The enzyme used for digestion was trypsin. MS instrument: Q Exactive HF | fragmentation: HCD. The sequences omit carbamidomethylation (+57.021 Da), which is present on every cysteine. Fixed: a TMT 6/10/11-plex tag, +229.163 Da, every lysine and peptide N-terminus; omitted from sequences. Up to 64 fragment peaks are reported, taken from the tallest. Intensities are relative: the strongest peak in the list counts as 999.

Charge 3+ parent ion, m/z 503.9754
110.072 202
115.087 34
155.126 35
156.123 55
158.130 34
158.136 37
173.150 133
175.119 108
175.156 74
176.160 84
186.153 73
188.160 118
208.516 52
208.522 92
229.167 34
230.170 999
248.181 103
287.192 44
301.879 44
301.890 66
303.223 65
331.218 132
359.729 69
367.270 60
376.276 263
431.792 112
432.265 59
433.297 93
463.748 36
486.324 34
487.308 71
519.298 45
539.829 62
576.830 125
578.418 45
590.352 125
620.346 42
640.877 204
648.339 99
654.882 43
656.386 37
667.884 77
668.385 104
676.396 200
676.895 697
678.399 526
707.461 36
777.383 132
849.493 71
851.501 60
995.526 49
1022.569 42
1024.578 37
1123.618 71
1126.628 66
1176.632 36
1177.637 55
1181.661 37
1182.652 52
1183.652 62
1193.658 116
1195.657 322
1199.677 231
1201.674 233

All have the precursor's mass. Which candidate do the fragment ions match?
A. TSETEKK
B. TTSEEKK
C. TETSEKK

Final answer: B, TTSEEKK. Compare the matched b and y ions: 7 for A, 10 for B and 7 for C.

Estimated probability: 99%
Fragment ions:
m/z 230.170: intact tag
m/z 376.276: y1
m/z 777.383: b5
m/z 331.218: b1
m/z 590.352: y6++
m/z 431.792: y3++
m/z 648.339: b4
m/z 487.308: y4-H2O++
m/z 303.223: a1
m/z 539.829: y5++
m/z 367.270: y2++
m/z 432.265: b2
m/z 519.298: b3
m/z 620.346: a4